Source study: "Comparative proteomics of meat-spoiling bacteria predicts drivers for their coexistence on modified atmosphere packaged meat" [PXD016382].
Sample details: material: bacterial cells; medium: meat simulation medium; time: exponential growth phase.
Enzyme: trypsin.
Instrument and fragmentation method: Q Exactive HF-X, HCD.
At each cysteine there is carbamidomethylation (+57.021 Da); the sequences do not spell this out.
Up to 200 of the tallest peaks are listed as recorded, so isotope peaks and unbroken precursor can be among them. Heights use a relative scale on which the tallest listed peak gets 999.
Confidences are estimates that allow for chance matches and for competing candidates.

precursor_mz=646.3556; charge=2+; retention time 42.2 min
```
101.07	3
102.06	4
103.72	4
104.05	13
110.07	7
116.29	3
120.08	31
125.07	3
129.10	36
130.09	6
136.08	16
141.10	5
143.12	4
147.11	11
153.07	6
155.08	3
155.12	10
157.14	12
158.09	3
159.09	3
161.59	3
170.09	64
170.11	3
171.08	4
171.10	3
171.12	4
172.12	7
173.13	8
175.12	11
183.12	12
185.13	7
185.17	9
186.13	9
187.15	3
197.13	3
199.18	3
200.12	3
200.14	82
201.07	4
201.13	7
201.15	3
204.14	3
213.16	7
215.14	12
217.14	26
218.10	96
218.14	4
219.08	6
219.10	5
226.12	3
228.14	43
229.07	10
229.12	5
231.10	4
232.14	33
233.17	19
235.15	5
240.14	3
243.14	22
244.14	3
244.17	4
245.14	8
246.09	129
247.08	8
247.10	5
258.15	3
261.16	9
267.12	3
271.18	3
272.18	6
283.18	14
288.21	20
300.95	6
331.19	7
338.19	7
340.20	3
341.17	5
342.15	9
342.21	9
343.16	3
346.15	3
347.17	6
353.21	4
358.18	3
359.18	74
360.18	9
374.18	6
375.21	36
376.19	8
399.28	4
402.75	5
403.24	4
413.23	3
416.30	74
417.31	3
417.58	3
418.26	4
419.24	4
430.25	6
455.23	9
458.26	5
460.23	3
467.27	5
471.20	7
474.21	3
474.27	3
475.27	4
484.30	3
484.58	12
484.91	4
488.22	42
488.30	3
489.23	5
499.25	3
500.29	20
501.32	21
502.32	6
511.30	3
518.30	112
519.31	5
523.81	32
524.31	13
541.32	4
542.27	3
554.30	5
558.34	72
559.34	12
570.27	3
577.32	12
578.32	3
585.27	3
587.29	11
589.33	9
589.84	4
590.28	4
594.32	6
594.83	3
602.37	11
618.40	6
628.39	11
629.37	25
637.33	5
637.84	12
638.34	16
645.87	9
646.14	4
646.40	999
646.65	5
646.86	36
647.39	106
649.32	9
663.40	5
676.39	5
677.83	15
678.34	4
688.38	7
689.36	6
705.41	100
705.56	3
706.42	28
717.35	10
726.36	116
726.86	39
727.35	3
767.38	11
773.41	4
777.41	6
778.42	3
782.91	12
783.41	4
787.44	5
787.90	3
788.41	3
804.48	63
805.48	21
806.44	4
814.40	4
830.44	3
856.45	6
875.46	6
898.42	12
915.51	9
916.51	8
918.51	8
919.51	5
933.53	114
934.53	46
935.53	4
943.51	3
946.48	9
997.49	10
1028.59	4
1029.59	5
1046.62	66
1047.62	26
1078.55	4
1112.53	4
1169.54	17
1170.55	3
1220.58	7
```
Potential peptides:
* NMIEVFGPTRK (prob. 0.99)
Theoretical neutral mass: 1290.6754 Da
Precursor mass error: +16.4 ppm
Share of listed intensity explained: 35%
Cleavages seen: 8 of 10
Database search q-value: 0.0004
From protein: Ribosomal RNA small subunit methyltransferase I (rsmI, A0AAW8R5R4)
Protein positions: 183-193
Measured neutral mass: 1290.697 Da
Peak assignments: y1 +K (147.11), y4 +PTR (501.32), y5 +G (558.34), y6 +F (705.41), y6²⁺ (353.21), y7 +V (804.48), y7²⁺ (402.75), y8 +E (933.53), y8²⁺ (467.27), y9 +I (1046.62), y9²⁺ (523.81), y10²⁺ +M (589.33), b2 +NM (246.09), b3 +I (359.18), b4 +E (488.22), b5 +V (587.29), y1-H2O (129.10), y1-NH3 (130.09), y4-NH3 (484.30), y6-NH3 (688.38), y8-H2O (915.51), y8-H2O²⁺ (458.26), y9-NH3 (1029.59), b2-NH3 (229.07), b3-H2O (341.17), b3-NH3 (342.15), b4-NH3 (471.20), b5-NH3 (570.27), a2 (218.10), a3 (331.19), a4 (460.23), parent-NH3²⁺ (637.84), int(GP) (155.08), int(EV-CO) (201.13), int(IE-CO) (215.14), int(MI-CO) (217.14), int(EV) (229.12), int(IE) (243.14), int(MI) (245.14), int(IEV) (342.21), int(EVF-H2O) (358.18), int(MIE) (374.18), int(EVF) (376.19), immonium E (102.06), immonium M (104.05), immonium F (120.08), int(MI-CO) M+1 (218.14), a2 M+1 (219.10), int(IE) M+1 (244.14), b2 M+1 (247.10), b3 M+1 (360.18), b4 M+1 (489.23), y9²⁺ M+1 (524.31), y5 M+1 (559.34), y10²⁺ M+1 (589.84), y6 M+1 (706.42), y7 M+1 (805.48), y8-H2O M+1 (916.51), y8 M+1 (934.53), y8 M+2 (935.53), y9 M+1 (1047.62)
Likely co-fragmented peptide: NIFIPGKGDVMEYKDGR, charge 3, m/z 647.01; its peaks: y1 (175.12), b2 (228.14), y2 (232.14), y3 (347.17), b3 (375.21), y4 (475.27), y5 (638.34), y6 (767.38), y7 (898.42), y8 (997.49), y9 (1112.53), y10 (1169.54)